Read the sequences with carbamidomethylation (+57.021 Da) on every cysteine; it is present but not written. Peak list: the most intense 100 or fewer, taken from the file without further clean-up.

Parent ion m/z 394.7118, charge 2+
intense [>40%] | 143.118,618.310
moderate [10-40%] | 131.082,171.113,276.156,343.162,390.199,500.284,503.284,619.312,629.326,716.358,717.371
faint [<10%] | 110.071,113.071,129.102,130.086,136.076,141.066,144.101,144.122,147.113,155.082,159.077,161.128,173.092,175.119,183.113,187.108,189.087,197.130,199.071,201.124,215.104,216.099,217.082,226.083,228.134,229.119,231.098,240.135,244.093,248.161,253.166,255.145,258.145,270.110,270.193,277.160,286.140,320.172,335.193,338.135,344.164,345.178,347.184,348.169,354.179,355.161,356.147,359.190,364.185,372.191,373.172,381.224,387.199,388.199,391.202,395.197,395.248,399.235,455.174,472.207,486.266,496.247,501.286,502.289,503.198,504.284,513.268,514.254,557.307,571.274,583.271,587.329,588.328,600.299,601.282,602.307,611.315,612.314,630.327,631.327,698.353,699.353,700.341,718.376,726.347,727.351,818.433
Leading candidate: AVDINEK
Conf.: 99%
Molecular formula: C33H57N9O13
Theoretical neutral mass: 787.4076 Da
Error: +1.9 ppm
Backbone bonds with an ion: 6 of 6
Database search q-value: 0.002
Observed mass: 787.409 Da
Specificity: one end was not made by the enzyme
Stretches of unproven order: none
Fragment assignments: 129.102 [y1-H2O], 130.086 [y1-NH3], 143.118 [a2], 144.122 [a2 13C], 147.113 [y1], 171.113 [b2], 187.108 [int VD-CO], 201.124 [int DI-CO], 215.104 [int VD], 216.099 [int NE-CO], 226.083 [int NE-H2O], 228.134 [int IN], 229.119 [int DI], 244.093 [int NE], 258.145 [a3], 276.156 [y2], 277.160 [y2 13C], 286.140 [b3], 343.162 [int DIN], 344.164 [int DIN 13C], 359.190 [y6^2], 372.191 [y3-H2O], 373.172 [y3-NH3], 390.199 [y3], 391.202 [y3 13C], 472.207 [int DINE], 503.284 [y4], 504.284 [y4 13C], 513.268 [b5], 600.299 [y5-H2O], 601.282 [y5-NH3], 618.310 [y5], 619.312 [y5 13C]

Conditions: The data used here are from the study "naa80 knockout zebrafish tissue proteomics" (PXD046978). Source organism: Danio rerio. Recorded for this sample: material: gut; genotype: wild type. The proteins underwent trypsin digestion. Instrument: Orbitrap Exploris 480, HCD.